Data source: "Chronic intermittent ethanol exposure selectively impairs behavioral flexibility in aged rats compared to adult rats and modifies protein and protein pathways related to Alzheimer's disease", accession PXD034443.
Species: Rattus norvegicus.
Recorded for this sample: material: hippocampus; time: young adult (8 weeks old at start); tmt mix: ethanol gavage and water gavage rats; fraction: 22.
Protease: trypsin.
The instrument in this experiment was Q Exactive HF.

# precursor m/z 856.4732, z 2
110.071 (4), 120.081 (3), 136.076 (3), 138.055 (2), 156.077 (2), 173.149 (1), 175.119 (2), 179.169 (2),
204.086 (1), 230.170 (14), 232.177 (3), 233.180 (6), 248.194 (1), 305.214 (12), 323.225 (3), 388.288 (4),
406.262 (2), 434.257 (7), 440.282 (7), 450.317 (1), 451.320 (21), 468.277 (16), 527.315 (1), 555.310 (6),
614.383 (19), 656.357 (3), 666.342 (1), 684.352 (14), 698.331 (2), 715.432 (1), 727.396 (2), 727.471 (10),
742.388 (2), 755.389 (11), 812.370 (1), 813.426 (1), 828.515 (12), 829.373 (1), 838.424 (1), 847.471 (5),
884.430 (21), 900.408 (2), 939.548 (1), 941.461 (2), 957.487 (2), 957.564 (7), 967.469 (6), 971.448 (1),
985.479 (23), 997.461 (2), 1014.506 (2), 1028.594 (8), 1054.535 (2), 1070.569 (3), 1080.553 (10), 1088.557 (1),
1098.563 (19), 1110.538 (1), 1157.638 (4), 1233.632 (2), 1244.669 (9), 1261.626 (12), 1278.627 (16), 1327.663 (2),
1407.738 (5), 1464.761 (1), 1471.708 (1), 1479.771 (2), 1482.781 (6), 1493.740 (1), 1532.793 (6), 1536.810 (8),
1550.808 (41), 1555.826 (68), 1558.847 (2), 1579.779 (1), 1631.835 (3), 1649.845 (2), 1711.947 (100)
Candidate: (tmtpro)-YSEAETLYK(tmtpro), very high, 99%
Mods: a TMTpro tag on the N-terminus and a TMTpro tag on K9; Monoisotopic mass: 1710.9325 Da; Explained intensity: 60%; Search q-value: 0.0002; Protein: Kinesin light chain 4 (Klc4, Q5PQM2); Protein positions: 395-403; Species: Rattus norvegicus; Precursor neutral mass: 1710.932 Da; Residues whose order the peaks leave open: none
Fragment assignments: 451.320 (y1+) | 614.383 (y2+) | 727.471 (y3+) | 828.515 (y4+) | 957.564 (y5+) | 1028.594 (y6+) | 1157.638 (y7+) | 1244.669 (y8+) | 468.277 (b1+) | 555.310 (b2+) | 684.352 (b3+) | 755.389 (b4+) | 884.430 (b5+) | 985.479 (b6+) | 1098.563 (b7+) | 1261.626 (b8+) | 939.548 (y5-H2O+) | 666.342 (b3-H2O+) | 967.469 (b6-H2O+) | 1080.553 (b7-H2O+) | 440.282 (a1+) | 527.315 (a2+) | 656.357 (a3+) | 727.396 (a4+) | 957.487 (a6+) | 1070.569 (a7+) | 1233.632 (a8+) | 847.471 (p-H2O++) | 1711.947 (p+) | 136.076 (Y immonium) | 305.214 (whole tag)
Another precursor seems to contribute: (tmtpro)-YDDMAAC(cam)MK(tmtpro), charge 2, m/z 856.92; its peaks: 698.331 (b3+) | 742.388 (y3+) | 813.426 (y4+) | 829.373 (b4+) | 900.408 (b5+) | 971.448 (b6+)